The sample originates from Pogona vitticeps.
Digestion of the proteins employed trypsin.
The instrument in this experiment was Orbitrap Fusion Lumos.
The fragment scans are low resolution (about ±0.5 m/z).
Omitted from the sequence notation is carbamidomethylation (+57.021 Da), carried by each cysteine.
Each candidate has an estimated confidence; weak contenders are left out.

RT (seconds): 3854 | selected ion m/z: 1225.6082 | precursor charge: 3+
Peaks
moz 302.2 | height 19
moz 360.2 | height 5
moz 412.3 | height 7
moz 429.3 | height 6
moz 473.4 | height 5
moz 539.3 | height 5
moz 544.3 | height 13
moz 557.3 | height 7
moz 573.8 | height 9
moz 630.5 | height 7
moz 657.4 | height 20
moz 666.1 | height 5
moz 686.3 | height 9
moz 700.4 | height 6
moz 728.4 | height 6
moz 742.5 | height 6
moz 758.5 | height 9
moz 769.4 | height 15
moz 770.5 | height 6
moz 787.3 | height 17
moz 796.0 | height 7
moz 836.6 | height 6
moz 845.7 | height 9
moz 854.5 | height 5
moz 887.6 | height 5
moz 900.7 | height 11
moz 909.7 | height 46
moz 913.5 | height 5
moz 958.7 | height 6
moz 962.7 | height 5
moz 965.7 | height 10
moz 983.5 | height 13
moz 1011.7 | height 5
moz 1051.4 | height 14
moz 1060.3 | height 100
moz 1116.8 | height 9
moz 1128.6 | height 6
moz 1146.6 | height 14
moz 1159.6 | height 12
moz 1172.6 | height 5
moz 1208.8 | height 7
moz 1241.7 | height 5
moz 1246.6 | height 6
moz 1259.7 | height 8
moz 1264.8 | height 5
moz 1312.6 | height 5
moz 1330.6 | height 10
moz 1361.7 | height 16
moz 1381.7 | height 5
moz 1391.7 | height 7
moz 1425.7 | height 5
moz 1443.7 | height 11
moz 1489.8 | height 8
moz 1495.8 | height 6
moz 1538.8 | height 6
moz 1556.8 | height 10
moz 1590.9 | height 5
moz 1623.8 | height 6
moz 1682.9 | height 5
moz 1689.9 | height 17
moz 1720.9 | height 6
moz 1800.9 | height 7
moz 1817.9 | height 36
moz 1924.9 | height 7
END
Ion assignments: 302.2 is y2 +PW | 630.5 is y5 +TVQ | 758.5 is y6 +K | 1391.7 is y12 | 1682.9 is y15 +GPH | 1924.9 is y18 +GAN | 1011.7 is y19++ +P | 1060.3 is y20++ +P | 1116.8 is y21++ +L | 1208.8 is y23++ +AL | 429.3 is b4 | 557.3 is b6 +GA | 686.3 is b7 +E | 787.3 is b8 +T | 983.5 is b10 +PV | 1146.6 is b11 +Y | 573.8 is b11++ | 1259.7 is b12 +L | 1330.6 is b13 +A | 1443.7 is b14 +L | 1556.8 is b15 +L | 412.3 is y3-H2O | 539.3 is b6-H2O | 769.4 is b8-H2O | 1128.6 is b11-H2O | 1241.7 is b12-H2O | 1312.6 is b13-H2O | 1425.7 is b14-H2O | 1538.8 is b15-H2O | 1051.4 is y20-H2O++ or y20-NH3++ | 770.5 is b8-H2O isotope
Sequence: SPDEGAETPVYLALLPPGANGPHGQFVSDKTVQPW
Certainty: confident
Mods: none; Chemical formula: C167H248N42O52; Calculated mass: 3673.8053 Da; From protein: carbonyl reductase (NADPH) (LOC110076821, A0A6J0T904); Protein positions: 242-276; Organism: Pogona vitticeps; Precursor neutral mass: 3673.803 Da; Order not fixed by the main ion series: S1-E4, G5-A6, P9-V10, G18-N20, G21-H23, G24-D29, T31-Q33, P34-W35